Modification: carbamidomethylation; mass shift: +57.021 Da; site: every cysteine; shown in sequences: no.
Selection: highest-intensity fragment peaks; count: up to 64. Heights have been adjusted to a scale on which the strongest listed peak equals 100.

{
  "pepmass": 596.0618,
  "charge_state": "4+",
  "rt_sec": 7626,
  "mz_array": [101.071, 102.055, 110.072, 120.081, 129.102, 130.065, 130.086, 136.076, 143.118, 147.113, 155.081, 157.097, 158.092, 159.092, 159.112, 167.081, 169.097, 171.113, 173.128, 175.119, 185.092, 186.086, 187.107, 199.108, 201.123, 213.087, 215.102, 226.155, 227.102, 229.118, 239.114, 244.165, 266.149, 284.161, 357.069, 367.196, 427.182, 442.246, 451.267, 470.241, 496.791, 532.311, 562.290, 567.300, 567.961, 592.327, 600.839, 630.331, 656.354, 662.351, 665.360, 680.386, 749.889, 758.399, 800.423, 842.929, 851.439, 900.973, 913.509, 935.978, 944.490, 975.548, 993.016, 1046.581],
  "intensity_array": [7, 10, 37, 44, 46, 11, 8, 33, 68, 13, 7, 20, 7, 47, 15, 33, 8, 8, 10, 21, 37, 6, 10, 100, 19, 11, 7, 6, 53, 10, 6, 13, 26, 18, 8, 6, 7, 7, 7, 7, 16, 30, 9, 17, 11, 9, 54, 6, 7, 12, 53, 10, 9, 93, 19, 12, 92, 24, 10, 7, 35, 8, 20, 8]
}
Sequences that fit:
  GLPEPSVWWEHAGVRLPTHGR - 0.99
PTMs: none
Error: -0.3 ppm
Matched intensity: 71%
Stretches of unproven order: G1-L2, P3-E4, V7-W8, G13-R15, P17-G20
Marked peaks:
ion	m/z
imm E	102.06
imm H	110.07
internal-GV-CO	129.10
a(2)	143.12
internal-GV	157.10
y(1)-NH3	158.09
imm W	159.09
internal-SV-CO	159.11
internal-PS-H2O	167.08
internal-SV-H2O	169.10
b(2)	171.11
y(1)	175.12
internal-PS	185.09
internal-SV	187.11
internal-PT	199.11
internal-PE	227.10
internal-TH	239.11
internal-PSV-H2O	266.15
internal-PSV	284.16
internal-PSVW	470.24
y(9)^2+	496.79
y(10)^2+	532.31
y(5)	567.30
y(11)-NH3^2+	592.33
y(11)^2+	600.84
y(12)-H2O^2+	656.35
y(17)^3+	662.35
y(12)^2+	665.36
y(6)	680.39
y(13)-NH3^2+	749.89
y(13)^2+	758.40
y(15)^2+	900.97
y(16)-NH3^2+	935.98
y(16)^2+	944.49
y(9)-NH3	975.55
y(17)^2+	993.02
y(10)-NH3	1046.58

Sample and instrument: Biological source: Homo sapiens. Sample conditions: material: primary fibroblasts; treatment: untreated control; extract: cytoplasmic fraction; method: LC-MS/MS data-dependent, Q Exactive, label-free. The peptides come from proteins digested with trypsin. Fragmentation: HCD.